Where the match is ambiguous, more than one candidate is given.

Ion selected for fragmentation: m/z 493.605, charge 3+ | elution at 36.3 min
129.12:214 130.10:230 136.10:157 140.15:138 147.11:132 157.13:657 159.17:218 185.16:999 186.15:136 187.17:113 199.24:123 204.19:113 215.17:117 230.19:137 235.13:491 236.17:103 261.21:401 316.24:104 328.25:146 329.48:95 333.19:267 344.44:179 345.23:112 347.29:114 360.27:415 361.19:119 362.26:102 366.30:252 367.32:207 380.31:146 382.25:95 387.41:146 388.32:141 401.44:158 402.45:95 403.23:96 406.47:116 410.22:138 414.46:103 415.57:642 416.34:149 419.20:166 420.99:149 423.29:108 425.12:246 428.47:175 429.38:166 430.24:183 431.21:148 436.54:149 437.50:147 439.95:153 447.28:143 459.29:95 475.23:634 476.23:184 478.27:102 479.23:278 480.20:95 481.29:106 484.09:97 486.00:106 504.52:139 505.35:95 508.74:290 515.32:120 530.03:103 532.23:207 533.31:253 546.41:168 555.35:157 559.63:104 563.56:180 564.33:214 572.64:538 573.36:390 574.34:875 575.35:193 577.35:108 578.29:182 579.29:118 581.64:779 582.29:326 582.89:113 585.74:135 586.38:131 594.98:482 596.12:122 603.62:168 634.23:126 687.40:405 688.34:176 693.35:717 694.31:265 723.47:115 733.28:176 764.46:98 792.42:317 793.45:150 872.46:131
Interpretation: PHMLVDVLVDVGGK
Chance of being right: 99%
Other possibilities: none in contention
Formula: C66H111N17O19S
Theoretical neutral mass: 1477.7963 Da
Explained intensity: 32%
Neutral mass: 1477.793 Da
Order taken from the database: P1-H2, M3-L4
Peak identities: y1 147.11; y2 204.19; y3 261.21; y4 360.27; y5 475.23; y6 574.34; y7 687.40; y7 2+ 344.44; b2 235.13; b4 479.23; b5 578.29; b6 693.35; b6 2+ 347.29; b7 792.42; y1-H2O 129.12; y1-NH3 130.10; y4 isotope 361.19; y5 isotope 476.23; b4 isotope 480.20; y6 isotope 575.35; y7 isotope 688.34; b6 isotope 694.31; b7 isotope 793.45

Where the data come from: organism=Mus musculus. The enzyme used for digestion was trypsin. The fragmentation method was HCD, and the measurements were made on Orbitrap Fusion Lumos. Low-resolution MS/MS; allow 0.5 m/z on fragment masses.